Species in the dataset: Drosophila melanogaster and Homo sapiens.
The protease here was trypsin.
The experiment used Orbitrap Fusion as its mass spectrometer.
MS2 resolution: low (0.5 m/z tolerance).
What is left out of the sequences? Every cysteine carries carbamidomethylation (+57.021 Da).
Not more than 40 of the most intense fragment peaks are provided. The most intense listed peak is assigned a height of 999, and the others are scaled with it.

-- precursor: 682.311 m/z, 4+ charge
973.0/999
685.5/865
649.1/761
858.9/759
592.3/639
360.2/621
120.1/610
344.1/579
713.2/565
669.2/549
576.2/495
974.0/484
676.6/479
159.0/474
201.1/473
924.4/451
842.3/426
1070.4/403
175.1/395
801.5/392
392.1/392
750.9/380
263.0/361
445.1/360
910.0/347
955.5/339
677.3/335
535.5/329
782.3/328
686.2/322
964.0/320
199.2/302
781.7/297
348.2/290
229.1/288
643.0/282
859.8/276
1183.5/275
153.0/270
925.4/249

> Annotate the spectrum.
y(1) +R 175.1
y(3) +GK 360.2
y(5) +TD 576.2
y(6) +H 713.2
y(7) +E 842.3
y(8) +I 955.5
y(9) +D 1070.4
y(10) +L 1183.5
y(10)^2 592.3
y(11)^2 +W 685.5
y(12)^2 +M 750.9
y(13)^2 +T 801.5
y(14)^2 +D 858.9
y(15)^2 +M 924.4
y(16)^2 +P 973.0
y(16)^3 649.1
b(2) +FD 263.0
b(3) +E 392.1
b(5) +YN 669.2
b(6) +I 782.3
y(4)-H2O^2 229.1
y(6)-H2O^2 348.2
y(16)-H2O^3 643.0
imm F 120.1
imm W 159.0

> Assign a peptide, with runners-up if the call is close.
{"FDEYNIPMDTMWLDIEHTDGKR": "99%"}

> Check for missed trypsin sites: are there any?
No cut occurred after K21, so the count is 1.

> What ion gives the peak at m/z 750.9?
The peak at m/z 750.9 is y(12)^2: the last 12 residues (MWLDIEHTDGKR), charge 2+.

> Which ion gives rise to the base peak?
m/z 973.0, ion y(16)^2, the last 16 residues (PMDTMWLDIEHTDGKR), charge 2+.

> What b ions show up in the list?
b2, b3, b5 and b6.